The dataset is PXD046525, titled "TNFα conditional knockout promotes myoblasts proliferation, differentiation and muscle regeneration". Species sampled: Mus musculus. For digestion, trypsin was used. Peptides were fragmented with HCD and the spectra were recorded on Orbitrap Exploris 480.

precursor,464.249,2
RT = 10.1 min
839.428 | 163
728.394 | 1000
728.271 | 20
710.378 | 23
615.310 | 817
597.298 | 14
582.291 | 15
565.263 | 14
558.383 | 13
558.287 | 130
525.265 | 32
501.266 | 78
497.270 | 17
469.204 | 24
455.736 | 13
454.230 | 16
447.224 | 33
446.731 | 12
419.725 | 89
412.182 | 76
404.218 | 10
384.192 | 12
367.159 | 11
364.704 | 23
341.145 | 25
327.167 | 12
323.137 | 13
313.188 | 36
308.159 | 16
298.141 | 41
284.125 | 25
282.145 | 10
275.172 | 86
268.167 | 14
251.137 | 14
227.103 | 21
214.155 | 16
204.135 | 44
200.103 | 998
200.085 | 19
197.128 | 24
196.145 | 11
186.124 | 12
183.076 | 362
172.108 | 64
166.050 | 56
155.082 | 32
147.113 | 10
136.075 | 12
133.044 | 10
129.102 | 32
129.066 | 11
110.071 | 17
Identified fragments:
mz,ion
147.11,y1
204.14,y2
275.17,y3
404.22,y4
501.27,y5
251.14,y5^2
558.29,y6
615.31,y7
308.16,y7^2
728.39,y8
364.70,y8^2
200.10,b2
313.19,b3
129.10,y1-H2O
186.12,y2-H2O
597.30,y7-H2O
710.38,y8-H2O
839.43,y9-NH3
419.73,y9-H2O^2
183.08,b2-NH3
172.11,a2
455.74,parent-NH3^2
129.07,internal-AG
155.08,internal-GP
227.10,internal-PE
284.13,internal-GPE
298.14,internal-PEA
341.15,internal-GGPE
Best match: AQIGGPEAGK
Conf.: very strong
Molecular formula: C39H66N12O14; Monoisotopic mass: 926.4821 Da; Explained intensity: 89%; Backbone bonds with an ion: 8 of 9; From protein: Heat shock protein beta-1 (Hspb1, P14602); Residues: 193-202; Species: Mus musculus